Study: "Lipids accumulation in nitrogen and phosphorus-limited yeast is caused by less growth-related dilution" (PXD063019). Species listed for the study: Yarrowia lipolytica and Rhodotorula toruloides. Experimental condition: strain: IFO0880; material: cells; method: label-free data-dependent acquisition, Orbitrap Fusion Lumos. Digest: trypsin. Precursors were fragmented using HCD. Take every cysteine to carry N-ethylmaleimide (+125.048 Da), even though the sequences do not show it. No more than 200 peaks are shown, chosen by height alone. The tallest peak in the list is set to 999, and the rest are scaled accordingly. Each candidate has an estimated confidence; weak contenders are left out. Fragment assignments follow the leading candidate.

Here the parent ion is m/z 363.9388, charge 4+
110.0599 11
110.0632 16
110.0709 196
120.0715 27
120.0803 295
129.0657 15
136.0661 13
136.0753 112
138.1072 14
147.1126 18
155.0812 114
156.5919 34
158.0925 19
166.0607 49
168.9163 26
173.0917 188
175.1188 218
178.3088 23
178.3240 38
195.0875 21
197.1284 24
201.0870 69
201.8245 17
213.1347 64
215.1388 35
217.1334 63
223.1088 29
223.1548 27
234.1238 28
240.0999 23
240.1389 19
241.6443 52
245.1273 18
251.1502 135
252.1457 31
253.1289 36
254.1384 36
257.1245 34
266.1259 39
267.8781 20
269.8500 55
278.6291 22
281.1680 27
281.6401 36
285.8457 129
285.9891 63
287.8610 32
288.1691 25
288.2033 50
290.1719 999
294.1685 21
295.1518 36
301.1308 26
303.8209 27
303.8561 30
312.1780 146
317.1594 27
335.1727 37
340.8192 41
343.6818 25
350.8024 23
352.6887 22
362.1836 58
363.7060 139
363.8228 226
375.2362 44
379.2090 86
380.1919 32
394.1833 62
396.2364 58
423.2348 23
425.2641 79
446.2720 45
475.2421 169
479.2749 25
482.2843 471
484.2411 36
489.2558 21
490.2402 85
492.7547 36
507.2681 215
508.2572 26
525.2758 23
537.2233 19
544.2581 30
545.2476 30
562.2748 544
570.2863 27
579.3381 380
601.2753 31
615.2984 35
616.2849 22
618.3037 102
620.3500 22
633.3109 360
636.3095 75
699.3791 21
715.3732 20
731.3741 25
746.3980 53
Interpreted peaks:
110.0709,immonium H
136.0753,immonium Y
156.5919,y2++
158.0925,y1-NH3+
173.0917,a2+
175.1188,y1+
201.0870,b2+
281.6401,y4++
294.1685,y2-H2O+
295.1518,y2-NH3+
312.1780,y2+
317.1594,y5++
362.1836,internal ELH-H2O
379.2090,internal LHQ
380.1919,internal ELH
394.1833,internal HQQ
475.2421,y3+
492.7547,y8-H2O++
507.2681,internal LHQQ
544.2581,y4-H2O+
545.2476,y4-NH3+
562.2748,y4+
570.2863,y9++
615.2984,y5-H2O+
616.2849,y5-NH3+
633.3109,y5+
746.3980,y6+
Call: AELHQQLASYHR
Probability correct: 0.99
Not ruled out: none close
Calculated monoisotopic mass: 1451.7270 Da
Precursor mass error: -0.6 ppm
Explained intensity: 36%
Backbone bonds with an ion: 8 of 11
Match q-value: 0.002
Neutral mass: 1451.726 Da
Order not shown by the fragments: A1-E2, H4-Q6